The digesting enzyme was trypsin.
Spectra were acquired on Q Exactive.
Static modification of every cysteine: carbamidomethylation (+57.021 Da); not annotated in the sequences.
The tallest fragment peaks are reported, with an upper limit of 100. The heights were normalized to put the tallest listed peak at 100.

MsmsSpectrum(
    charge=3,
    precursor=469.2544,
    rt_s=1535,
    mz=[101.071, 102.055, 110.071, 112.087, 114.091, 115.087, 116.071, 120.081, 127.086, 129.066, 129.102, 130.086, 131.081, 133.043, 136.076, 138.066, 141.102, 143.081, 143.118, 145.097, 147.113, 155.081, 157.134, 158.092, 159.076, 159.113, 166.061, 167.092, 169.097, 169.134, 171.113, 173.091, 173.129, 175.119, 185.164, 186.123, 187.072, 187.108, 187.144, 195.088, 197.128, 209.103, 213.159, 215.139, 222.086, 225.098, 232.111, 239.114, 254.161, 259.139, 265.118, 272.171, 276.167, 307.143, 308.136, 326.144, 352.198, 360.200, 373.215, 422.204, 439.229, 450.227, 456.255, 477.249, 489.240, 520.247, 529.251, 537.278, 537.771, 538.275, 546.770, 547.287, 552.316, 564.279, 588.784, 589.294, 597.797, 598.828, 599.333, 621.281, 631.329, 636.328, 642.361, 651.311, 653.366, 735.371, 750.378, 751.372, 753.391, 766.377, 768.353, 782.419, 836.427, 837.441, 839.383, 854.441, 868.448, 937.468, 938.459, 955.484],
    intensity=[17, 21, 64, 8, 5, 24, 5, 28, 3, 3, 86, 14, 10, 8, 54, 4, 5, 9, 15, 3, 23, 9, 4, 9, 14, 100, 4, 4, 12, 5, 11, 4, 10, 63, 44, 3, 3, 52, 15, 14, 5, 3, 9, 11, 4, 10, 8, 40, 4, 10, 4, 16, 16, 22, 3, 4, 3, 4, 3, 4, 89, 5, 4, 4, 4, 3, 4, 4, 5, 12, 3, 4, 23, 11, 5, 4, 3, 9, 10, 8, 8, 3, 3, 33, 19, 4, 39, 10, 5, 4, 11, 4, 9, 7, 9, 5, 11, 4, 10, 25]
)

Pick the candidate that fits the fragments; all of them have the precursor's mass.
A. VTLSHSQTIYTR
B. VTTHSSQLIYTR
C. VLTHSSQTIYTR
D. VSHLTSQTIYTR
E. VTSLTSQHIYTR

Pick C, VLTHSSQTIYTR.

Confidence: 99%
Matched peaks:
175.119  y1
276.167  y2
439.229  y3
552.316  y4
653.366  y5
868.448  y7
955.484  y8
546.770  y9^2+
213.159  b2
753.391  b7
854.441  b8
158.092  y1-NH3
259.139  y2-NH3
422.204  y3-NH3
636.328  y5-NH3
937.468  y8-H2O
938.459  y8-NH3
537.771  y9-H2O^2+
588.784  y10-NH3^2+
735.371  b7-H2O
836.427  b8-H2O
185.164  a2
308.136  internal THS-H2O
326.144  internal THS
352.198  internal LTH
101.071  immonium Q
110.071  immonium H
112.087  immonium R-NH3
136.076  immonium Y